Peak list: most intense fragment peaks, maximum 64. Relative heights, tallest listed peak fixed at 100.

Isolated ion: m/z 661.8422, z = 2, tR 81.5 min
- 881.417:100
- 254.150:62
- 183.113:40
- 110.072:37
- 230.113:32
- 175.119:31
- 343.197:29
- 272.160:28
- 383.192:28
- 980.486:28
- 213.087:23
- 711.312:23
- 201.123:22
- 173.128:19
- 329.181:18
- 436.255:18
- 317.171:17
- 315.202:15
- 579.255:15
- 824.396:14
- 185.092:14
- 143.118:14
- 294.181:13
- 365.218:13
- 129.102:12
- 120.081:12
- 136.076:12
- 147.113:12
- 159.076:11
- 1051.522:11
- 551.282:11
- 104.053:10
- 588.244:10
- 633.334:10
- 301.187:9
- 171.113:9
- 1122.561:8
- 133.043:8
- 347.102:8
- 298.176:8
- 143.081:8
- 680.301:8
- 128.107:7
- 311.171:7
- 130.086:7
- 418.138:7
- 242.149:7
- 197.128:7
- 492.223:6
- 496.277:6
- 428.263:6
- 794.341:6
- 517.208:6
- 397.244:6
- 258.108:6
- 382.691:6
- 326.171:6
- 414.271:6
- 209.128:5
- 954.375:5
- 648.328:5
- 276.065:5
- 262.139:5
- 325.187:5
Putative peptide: LSAAVGLC[Carbamidomethyl]DAAFK (99%)
Modifications: carbamidomethylation on C8
Elemental formula: C58H95N15O18S
Calculated monoisotopic mass: 1321.6700 Da
Precursor neutral mass: 1321.670 Da
Stretches of unproven order: L1-S2
Fragment ions:
147.113 → y1
294.181 → y2
365.218 → y3
436.255 → y4
551.282 → y5
711.312 → y6
824.396 → y7
881.417 → y8
980.486 → y9
1051.522 → y10
1122.561 → y11
201.123 → b2
272.160 → b3
343.197 → b4
129.102 → y1-H2O
130.086 → y1-NH3
183.113 → b2-H2O
254.150 → b3-H2O
325.187 → b4-H2O
173.128 → a2
315.202 → a4
143.081 → internal AA
143.118 → internal AV-CO
159.076 → internal SA
171.113 → internal AV
230.113 → internal SAA
242.149 → internal AAV
258.108 → internal DAA
276.065 → internal C[Carbamidomethyl]D
329.181 → internal SAAV
347.102 → internal C[Carbamidomethyl]DA
418.138 → internal C[Carbamidomethyl]DAA
120.081 → imm(F)
133.043 → imm(C(cam))

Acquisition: The specimen is from Dicentrarchus labrax. The sample: material: liver; time: 85 days of feeding. Protease for the digest: trypsin. Run on Q Exactive.